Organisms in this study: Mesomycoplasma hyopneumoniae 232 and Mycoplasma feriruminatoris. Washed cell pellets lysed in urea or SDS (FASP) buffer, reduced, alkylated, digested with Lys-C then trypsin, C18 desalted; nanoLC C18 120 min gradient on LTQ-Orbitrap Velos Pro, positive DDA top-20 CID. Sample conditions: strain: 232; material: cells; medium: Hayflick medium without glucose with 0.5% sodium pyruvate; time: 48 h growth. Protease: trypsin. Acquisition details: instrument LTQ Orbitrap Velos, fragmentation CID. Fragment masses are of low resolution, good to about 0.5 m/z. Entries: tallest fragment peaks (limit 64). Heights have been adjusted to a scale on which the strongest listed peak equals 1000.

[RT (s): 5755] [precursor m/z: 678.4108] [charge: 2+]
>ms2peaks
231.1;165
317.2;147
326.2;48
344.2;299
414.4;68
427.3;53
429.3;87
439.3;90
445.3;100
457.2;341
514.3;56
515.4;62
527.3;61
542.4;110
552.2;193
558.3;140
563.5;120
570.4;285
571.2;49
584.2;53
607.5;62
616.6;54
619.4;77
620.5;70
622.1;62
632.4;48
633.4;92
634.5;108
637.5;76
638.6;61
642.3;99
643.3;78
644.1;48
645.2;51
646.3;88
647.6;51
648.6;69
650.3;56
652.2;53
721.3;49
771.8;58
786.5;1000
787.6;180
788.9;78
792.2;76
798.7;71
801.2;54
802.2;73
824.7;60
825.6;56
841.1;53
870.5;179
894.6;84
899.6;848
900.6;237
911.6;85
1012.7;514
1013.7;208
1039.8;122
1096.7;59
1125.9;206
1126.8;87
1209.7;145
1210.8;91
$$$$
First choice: TEIIILDIQGLK
ID confidence: 0.99
Close rivals: n/a
Mods: none
Molecular formula: C62H110N14O19
Theoretical neutral mass: 1354.8072 Da
Precursor mass error: -0.1 ppm
Bonds covered: 9 of 11
Fragment assignments:
- b(2), 231.1
- y(3), 317.2
- b(3)-H2O, 326.2
- b(3), 344.2
- y(4)-H2O, 427.3
- a(4), 429.3
- b(4)-H2O, 439.3
- y(4), 445.3
- b(4), 457.2
- a(5), 542.4
- b(5)-H2O, 552.2
- y(5), 558.3
- y(10)²⁺, 563.5
- b(5), 570.4
- b(5) 13C, 571.2
- y(7), 786.5
- y(7) 13C, 787.6
- y(8), 899.6
- y(8) 13C, 900.6
- b(8), 911.6
- y(9), 1012.7
- y(9) 13C, 1013.7
- b(10), 1096.7
- y(10), 1125.9
- y(10) 13C, 1126.8
- b(11), 1209.7
- b(11) 13C, 1210.8